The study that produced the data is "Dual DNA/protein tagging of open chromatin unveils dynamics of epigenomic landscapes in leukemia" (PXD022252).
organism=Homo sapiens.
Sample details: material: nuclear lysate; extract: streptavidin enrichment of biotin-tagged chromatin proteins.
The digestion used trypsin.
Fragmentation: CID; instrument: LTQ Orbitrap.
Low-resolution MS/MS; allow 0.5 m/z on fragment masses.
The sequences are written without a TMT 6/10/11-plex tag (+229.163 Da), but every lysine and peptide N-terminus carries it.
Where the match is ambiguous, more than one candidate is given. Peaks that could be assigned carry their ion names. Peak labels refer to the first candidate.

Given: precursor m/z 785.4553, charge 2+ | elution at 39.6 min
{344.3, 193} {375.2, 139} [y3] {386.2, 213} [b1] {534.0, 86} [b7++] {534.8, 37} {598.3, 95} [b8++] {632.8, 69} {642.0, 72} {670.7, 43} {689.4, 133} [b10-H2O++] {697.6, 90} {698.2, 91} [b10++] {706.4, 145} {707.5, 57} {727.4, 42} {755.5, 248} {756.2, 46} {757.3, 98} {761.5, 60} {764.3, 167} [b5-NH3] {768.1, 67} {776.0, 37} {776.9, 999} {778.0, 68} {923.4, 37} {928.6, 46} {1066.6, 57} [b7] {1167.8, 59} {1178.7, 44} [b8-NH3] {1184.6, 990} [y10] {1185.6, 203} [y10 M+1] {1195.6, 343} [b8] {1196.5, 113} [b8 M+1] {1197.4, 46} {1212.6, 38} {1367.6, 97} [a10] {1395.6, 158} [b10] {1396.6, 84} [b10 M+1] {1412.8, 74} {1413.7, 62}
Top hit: RPVQAWVESLR, probability 0.95
Modified residues: only the fixed ones; Matched intensity: 52%; Taxon: Homo sapiens; Precursor neutral mass: 1568.896 Da